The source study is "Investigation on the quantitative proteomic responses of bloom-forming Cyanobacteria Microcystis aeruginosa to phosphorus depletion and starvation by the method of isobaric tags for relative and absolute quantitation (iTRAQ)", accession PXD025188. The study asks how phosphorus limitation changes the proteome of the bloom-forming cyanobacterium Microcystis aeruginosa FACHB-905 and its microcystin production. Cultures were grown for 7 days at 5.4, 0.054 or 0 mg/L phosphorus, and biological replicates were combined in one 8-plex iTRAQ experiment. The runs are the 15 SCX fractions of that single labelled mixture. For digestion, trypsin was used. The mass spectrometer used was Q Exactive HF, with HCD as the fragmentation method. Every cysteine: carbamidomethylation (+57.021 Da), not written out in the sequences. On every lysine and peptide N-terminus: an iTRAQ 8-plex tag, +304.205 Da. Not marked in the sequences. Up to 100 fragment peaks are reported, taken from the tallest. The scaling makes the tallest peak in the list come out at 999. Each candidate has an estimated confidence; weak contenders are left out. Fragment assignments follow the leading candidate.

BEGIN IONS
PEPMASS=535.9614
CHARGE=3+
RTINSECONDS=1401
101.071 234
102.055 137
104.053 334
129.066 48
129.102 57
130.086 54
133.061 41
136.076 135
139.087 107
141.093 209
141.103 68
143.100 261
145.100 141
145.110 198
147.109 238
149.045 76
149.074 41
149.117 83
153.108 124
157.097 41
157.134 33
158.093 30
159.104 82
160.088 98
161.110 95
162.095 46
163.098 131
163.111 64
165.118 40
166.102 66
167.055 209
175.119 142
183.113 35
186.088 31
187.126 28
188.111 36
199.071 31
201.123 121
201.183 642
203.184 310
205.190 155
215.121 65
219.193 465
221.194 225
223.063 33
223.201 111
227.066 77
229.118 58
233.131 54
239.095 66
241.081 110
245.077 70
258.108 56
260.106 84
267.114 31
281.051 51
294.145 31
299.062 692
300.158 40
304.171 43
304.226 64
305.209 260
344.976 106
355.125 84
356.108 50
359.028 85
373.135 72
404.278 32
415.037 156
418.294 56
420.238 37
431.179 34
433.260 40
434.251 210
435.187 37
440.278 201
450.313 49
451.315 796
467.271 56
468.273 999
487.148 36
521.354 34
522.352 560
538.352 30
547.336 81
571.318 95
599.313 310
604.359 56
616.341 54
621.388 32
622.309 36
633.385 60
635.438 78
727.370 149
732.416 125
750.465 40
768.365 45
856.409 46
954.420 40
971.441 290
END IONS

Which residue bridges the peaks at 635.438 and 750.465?
The gap amounts to 115.027; the matching residue is aspartate (D) at residue mass 115.027.

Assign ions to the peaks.
y1 at 451.315; y2 at 522.352; y3 at 635.438; y4 at 750.465; b1 at 468.273; b2 at 599.313; b3 at 727.370; b4 at 856.409; b5 at 971.441; b5-NH3 at 954.420; a1 at 440.278; a2 at 571.318; QED-H2O internal at 355.125; QED internal at 373.135; Imm-Q at 101.071; Imm-E at 102.055; Imm-M at 104.053; Imm-Y at 136.076; cleaved tag at 305.209

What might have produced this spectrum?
{"YMQEDLAK": 0.99}

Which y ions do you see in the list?
y1, y2, y3 and y4.

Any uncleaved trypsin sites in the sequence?
No missed cleavages.

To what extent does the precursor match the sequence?
The calculated value is m/z 535.9637, and the resulting error is -4.3 ppm.

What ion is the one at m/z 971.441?
The peak at m/z 971.441 belongs to b5, i.e. the first 5 residues (YMQED), charge 1+.